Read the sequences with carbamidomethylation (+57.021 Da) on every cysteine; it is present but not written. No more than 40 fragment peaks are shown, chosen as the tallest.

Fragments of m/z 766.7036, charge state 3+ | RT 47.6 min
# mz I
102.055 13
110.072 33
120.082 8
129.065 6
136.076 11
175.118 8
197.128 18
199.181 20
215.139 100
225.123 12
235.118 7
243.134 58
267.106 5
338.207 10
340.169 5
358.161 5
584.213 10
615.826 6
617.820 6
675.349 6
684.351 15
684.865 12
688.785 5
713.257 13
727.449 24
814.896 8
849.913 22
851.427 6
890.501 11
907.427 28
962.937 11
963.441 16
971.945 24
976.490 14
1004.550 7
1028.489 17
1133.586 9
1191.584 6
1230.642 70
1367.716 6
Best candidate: ELLEDAMEHPENYPQLTIR 99%
Modified residues: none; Molecular formula: C100H156N26O34S; Intensity explained: 80%; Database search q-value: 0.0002
Peaks accounted for: 102.055 (a1), 110.072 (Imm-H), 136.076 (Imm-Y), 175.118 (y1), 215.139 (a2), 225.123 (b2-H2O), 235.118 (internal-HP), 243.134 (b2), 267.106 (internal-EH), 338.207 (b3-H2O), 358.161 (internal-LED), 615.826 (y10 2+), 675.349 (y11-H2O 2+), 684.351 (y11 2+), 727.449 (y6), 849.913 (y14 2+), 890.501 (y7), 907.427 (y15 2+), 962.937 (y16-H2O 2+), 963.441 (y16-NH3 2+), 971.945 (y16 2+), 1004.550 (y8), 1028.489 (y17 2+), 1133.586 (y9), 1230.642 (y10), 1367.716 (y11)

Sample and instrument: Protein cleavage by trypsin. Fragmentation was carried out by HCD, with Q Exactive HF as the instrument.